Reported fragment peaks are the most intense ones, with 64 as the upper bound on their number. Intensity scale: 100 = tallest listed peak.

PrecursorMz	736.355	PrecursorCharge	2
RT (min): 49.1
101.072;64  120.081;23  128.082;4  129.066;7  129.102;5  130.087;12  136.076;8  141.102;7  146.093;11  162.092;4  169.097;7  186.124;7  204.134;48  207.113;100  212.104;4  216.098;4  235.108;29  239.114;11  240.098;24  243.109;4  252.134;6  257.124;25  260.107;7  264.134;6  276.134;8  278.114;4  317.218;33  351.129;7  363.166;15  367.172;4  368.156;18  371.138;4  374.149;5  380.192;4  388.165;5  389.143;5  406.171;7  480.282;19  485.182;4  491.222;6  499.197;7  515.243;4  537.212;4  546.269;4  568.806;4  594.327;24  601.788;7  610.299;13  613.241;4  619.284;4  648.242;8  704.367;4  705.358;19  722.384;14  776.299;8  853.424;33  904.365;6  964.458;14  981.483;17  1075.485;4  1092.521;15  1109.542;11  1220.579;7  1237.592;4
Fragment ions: no ion series assigned
Leading candidate: no reliable match
Precursor neutral mass: 1470.695 Da

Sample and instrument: The study's record names Homo sapiens and Mus musculus. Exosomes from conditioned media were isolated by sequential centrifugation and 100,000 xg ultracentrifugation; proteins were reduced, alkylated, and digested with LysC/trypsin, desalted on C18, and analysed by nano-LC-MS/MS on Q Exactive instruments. Sample conditions: strain: AsPC-1 (pancreatic cancer cell line); material: exosomes from cell culture supernatant; extract: sequential ultracentrifugation, tryptic digest. Peptides were generated by digestion with trypsin. Method used for fragmentation: HCD.